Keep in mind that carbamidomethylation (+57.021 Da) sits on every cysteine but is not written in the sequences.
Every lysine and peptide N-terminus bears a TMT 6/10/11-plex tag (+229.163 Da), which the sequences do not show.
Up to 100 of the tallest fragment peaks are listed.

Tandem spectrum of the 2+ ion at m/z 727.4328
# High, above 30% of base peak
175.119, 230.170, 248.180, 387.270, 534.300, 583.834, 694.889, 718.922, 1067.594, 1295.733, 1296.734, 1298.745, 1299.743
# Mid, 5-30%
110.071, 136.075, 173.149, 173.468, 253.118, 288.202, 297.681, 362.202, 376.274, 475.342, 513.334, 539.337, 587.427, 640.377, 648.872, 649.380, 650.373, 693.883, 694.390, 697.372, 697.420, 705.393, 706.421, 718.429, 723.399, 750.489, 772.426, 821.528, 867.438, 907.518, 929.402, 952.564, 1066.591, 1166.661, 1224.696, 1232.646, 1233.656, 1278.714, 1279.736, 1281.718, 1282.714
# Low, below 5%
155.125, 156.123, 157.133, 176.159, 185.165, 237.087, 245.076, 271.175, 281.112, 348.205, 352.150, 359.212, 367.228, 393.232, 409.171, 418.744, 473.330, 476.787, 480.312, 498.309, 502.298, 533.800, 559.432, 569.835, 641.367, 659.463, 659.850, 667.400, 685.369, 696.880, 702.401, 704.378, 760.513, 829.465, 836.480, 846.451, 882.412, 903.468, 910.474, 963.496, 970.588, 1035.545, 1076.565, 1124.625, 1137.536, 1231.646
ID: KYAMDVIR, very strong
Modified residues: only the fixed ones | Formula: C60[13C]8H114N14[15N]2O16S | Cleavages seen: 7 of 7 | Protein's organism: Chaetomium thermophilum | Measured neutral mass: 1452.851 Da | Order not shown by the fragments: none
Annotation:
175.119: y1
288.202: y2
387.270: y3
502.298: y4
704.378: y6
867.438: y7
587.427: b1
750.489: b2
821.528: b3
952.564: b4
476.787: b4++
1067.594: b5
534.300: b5++
1166.661: b6
583.834: b6++
1279.736: b7
640.377: b7++
271.175: y2-NH3
559.432: a1
718.429: precursor-H2O++
718.922: precursor-NH3++
136.075: Y immonium
230.170: intact tag

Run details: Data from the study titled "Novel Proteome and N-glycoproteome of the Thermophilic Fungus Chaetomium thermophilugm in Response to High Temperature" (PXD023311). In terms of species, the sample is from Thermochaetoides thermophila. Sample conditions: strain: CGMCC 3.17990; material: mycelium; medium: CCM medium; time: 3 days growth; temperature: 30, 50 and 55 °C mixed in one TMT set; fraction: 4. Digest: trypsin. Spectra from Q Exactive Plus, fragmentation method HCD.